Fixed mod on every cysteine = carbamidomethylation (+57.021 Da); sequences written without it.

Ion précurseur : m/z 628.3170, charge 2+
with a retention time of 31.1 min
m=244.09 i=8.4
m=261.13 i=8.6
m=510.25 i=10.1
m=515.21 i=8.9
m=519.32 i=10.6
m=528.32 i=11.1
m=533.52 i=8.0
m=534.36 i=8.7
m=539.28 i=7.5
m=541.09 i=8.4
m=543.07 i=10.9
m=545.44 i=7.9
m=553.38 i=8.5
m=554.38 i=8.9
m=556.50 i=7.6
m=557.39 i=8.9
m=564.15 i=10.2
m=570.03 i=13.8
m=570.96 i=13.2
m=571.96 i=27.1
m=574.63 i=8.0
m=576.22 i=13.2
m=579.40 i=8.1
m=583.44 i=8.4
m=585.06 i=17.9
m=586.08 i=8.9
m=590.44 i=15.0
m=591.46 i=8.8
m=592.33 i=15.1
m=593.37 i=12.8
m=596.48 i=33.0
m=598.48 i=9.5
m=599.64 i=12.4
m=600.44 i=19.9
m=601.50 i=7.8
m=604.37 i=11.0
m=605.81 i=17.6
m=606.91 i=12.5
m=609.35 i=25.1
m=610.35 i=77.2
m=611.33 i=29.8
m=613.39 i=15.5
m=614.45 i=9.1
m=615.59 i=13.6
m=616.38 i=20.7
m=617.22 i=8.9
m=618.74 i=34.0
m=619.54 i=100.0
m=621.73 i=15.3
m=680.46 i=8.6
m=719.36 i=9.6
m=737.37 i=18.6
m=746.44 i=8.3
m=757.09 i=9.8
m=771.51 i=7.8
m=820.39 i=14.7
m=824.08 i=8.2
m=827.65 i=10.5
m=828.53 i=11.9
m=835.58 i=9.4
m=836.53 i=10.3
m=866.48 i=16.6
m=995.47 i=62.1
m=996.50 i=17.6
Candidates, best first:
  LM(ox)EEGGIYSLK | 99%
Formula: C55H90N12O19S; Precursor error: +2.3 ppm; Backbone bonds with an ion: 6 of 10; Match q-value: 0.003; Neutral mass: 1254.619 Da; Order not fixed by the main ion series: G6-I7, Y8-K11
Assigned peaks: 510.25 y4; 680.46 y6; 737.37 y7; 866.48 y8; 995.47 y9; 571.96 y10 2+; 261.13 b2; 519.32 b4; 576.22 b5; 719.36 y7-H2O; 619.54 precursor-H2O 2+

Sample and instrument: The mass spectrometer used was Orbitrap Fusion ETD, with CID as the fragmentation method. Fragment masses are of low resolution, good to about 0.5 m/z. The peptides are synthetic standards.